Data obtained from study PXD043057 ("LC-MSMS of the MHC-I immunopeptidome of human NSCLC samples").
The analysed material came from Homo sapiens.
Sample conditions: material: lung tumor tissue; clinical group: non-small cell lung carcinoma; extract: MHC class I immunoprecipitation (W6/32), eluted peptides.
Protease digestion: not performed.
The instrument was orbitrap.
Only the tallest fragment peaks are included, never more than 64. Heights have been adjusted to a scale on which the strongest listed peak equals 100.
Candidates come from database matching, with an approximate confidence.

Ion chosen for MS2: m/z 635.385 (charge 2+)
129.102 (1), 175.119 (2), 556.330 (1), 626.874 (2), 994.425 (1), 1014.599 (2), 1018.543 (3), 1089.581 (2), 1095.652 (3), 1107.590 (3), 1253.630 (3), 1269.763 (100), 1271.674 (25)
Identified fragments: 175.119 y1+ +R, 1014.599 y9+, 1095.652 b10+, 626.874 precursor-NH3++, 1269.763 precursor+
Top hit: VRIGEEAIVKR
Conf.: 60%
Also possible: another sequence or form (40%)
Neutral mass: 1268.755 Da